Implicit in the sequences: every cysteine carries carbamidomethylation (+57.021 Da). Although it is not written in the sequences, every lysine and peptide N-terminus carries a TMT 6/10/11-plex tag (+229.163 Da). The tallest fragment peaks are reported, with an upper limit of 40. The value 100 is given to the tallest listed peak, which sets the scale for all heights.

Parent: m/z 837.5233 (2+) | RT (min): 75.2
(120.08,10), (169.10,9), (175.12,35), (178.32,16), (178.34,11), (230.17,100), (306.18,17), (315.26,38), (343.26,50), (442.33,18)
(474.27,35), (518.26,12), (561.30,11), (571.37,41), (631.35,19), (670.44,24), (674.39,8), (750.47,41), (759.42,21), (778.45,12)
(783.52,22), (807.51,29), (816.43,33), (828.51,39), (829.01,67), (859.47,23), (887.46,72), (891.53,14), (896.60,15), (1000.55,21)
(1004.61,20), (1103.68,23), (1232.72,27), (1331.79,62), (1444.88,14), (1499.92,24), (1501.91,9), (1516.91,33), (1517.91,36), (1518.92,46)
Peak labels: 175.12 -> y1 | 230.17 -> cleaved tag | 315.26 -> a1 | 343.26 -> b1 | 442.33 -> b2 | 571.37 -> b3 | 670.44 -> b4 | 750.47 -> b9^2 | 778.45 -> y4 | 783.52 -> b5 | 828.51 -> precursor-18^2 | 829.01 -> precursor-17^2 | 891.53 -> y5 | 896.60 -> b6 | 1004.61 -> y6 | 1103.68 -> y7 | 1232.72 -> y8 | 1331.79 -> y9 | 1499.92 -> b9
Proposed sequence: IVEVLLMKDR (prob. 99%)
PTMs: only the fixed ones
Chemical formula: C70[13C]8H138N16[15N]2O19S
Cleavages seen: 7 of 9
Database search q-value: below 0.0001
Observed mass: 1673.032 Da
Order not fixed by the main ion series: M7-D9

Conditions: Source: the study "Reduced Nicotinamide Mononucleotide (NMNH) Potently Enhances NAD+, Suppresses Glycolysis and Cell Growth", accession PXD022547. Derived from Homo sapiens. Sample details: material: cultured cells. Protease used: trypsin. The mass spectrometer used was Orbitrap Fusion Lumos, with HCD as the fragmentation method.